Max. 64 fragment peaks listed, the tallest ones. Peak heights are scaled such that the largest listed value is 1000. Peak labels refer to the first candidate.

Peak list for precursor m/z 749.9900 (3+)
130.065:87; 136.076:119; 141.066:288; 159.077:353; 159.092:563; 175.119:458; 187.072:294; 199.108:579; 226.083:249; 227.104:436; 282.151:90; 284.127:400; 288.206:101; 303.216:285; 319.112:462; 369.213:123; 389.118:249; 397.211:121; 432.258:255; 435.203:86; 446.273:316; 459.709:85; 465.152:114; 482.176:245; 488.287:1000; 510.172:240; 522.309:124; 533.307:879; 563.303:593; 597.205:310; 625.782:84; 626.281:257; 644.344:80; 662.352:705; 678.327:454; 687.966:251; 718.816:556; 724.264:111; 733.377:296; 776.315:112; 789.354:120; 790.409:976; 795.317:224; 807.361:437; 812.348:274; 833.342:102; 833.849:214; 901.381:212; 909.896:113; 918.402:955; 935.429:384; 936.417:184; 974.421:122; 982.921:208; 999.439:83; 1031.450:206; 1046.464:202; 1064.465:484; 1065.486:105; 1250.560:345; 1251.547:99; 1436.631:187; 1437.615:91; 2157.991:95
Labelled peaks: 303.216 is y2 | 432.258 is y3 | 563.303 is y4 | 282.151 is y4++ | 678.327 is y5 | 807.361 is y6 | 935.429 is y7 | 1064.465 is y8 | 1250.560 is y9 | 625.782 is y9++ | 1436.631 is y11 | 718.816 is y11++ | 776.315 is y12++ | 833.342 is y13++ | 918.402 is y15++ | 982.921 is y16++ | 1031.450 is y17++ | 687.966 is y17+++ | 187.072 is b2 | 284.127 is b3 | 812.348 is b8 | 789.354 is y6-H2O | 459.709 is y7-NH3++ | 1046.464 is y8-H2O | 909.896 is y15-NH3++ | 974.421 is y16-NH3++ | 795.317 is b8-NH3 | 159.077 is a2 | 199.108 is int(EP-CO) | 227.104 is int(EP) | 397.211 is int(PEGL) | 626.281 is int(PEGLND) | 159.092 is immonium W
Best hit: GEPEGLNDGEWEQEDMERK (0.99)
Modifications: none | Theoretical neutral mass: 2246.9386 Da | Backbone bonds with an ion: 14 of 18 | Order taken from the database: G1-E2, G5-L6, G9-E10, R18-K19

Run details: The sample under study is from Homo sapiens. Fragmentation by HCD.